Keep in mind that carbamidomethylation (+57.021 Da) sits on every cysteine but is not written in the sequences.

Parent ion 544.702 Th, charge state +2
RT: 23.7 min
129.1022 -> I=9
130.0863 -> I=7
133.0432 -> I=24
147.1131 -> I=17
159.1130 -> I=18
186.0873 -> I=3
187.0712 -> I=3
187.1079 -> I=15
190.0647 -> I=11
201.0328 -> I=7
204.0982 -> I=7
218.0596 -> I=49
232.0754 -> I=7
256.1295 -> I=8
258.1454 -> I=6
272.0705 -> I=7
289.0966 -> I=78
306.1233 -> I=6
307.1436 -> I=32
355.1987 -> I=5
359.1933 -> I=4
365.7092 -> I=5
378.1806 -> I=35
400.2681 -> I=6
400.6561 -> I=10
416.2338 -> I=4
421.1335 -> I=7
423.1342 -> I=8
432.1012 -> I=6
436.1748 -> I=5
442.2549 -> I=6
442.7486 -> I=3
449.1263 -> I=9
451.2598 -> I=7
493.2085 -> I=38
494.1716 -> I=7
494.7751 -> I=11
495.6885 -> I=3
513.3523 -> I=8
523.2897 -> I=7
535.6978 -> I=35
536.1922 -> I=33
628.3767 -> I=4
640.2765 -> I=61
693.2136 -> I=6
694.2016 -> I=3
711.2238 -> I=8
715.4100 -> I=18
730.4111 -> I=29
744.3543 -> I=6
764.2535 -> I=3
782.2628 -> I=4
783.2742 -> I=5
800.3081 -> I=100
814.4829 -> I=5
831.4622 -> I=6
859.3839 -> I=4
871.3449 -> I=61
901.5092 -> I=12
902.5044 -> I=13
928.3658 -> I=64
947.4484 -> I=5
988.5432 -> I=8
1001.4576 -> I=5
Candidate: CGACFDACK [0.99]
Molecular formula: C42H65N13O15S3 | Share of listed intensity explained: 73% | Source protein: [Fe] hydrogenase, HymB subunit (hymB, A0A916KM88) | Residues: 608-616
Identified fragments: 147.1131 -> y1, 307.1436 -> y2, 378.1806 -> y3, 493.2085 -> y4, 640.2765 -> y5, 800.3081 -> y6, 400.6561 -> y6(2+), 871.3449 -> y7, 436.1748 -> y7(2+), 928.3658 -> y8, 218.0596 -> b2, 289.0966 -> b3, 449.1263 -> b4, 711.2238 -> b6, 782.2628 -> b7, 129.1022 -> y1-H2O, 130.0863 -> y1-NH3, 783.2742 -> y6-NH3, 693.2136 -> b6-H2O, 764.2535 -> b7-H2O, 133.0432 -> a1, 190.0647 -> a2, 421.1335 -> a4, 535.6978 -> prec-H2O(2+), 536.1922 -> prec-NH3(2+), 187.0712 -> int. DA, 232.0754 -> int. AC, 423.1342 -> int. CFD, 494.1716 -> int. ACFD

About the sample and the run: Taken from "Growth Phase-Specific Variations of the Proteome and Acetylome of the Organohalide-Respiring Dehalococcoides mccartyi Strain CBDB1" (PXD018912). Taxonomy: Dehalococcoides mccartyi CBDB1. Recorded for this sample: strain: CBDB1; material: cells; medium: carbonate-buffered synthetic medium with acetate, hydrogen and 1,2,3-trichlorobenzene. The digest was prepared with trypsin.